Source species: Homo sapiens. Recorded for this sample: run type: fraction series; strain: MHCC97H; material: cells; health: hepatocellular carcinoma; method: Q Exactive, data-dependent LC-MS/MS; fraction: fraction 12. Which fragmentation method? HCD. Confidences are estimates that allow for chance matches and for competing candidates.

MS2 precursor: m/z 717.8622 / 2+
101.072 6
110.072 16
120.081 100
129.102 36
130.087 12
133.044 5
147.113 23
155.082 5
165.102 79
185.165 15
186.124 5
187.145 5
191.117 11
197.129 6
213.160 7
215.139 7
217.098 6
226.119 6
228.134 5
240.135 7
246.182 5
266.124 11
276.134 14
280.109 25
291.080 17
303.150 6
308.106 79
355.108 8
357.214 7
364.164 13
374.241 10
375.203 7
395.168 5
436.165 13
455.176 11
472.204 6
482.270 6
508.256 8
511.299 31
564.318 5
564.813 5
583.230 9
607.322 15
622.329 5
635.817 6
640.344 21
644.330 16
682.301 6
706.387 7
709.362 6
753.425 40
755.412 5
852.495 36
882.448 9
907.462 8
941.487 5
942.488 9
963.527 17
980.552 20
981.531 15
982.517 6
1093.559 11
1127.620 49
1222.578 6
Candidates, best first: {"FC[+57.0215]FQVLEHQVK": "secure, 99%"}
Formula: C66H99N17O17S | Calculated mass: 1433.7126 Da | Error: -1.9 ppm | Matched intensity: 69% | Protein match: Exportin-T (XPOT, O43592) | Residues: 55-65 | Protein's organism: Homo sapiens | Precursor neutral mass: 1433.710 Da | Order not fixed by the main ion series: none
Fragment matches: 101.072 [immonium Q], 110.072 [immonium H], 120.081 [immonium F], 129.102 [y1-H2O], 130.087 [y1-NH3], 133.044 [immonium C(cam)], 147.113 [y1], 185.165 [int VL-CO], 213.160 [int VL], 228.134 [int QV], 246.182 [y2], 266.124 [int HQ], 276.134 [int FQ], 280.109 [a2], 308.106 [b2], 357.214 [y3-NH3], 374.241 [y3], 375.203 [int FQV], 395.168 [int EHQ], 436.165 [int C[+57.0215]FQ], 455.176 [b3], 482.270 [y8-NH3^2+], 511.299 [y4], 564.318 [y9^2+], 583.230 [b4], 622.329 [y5-H2O], 640.344 [y5], 644.330 [y10^2+], 682.301 [b5], 753.425 [y6], 852.495 [y7], 963.527 [y8-NH3], 980.552 [y8], 1127.620 [y9]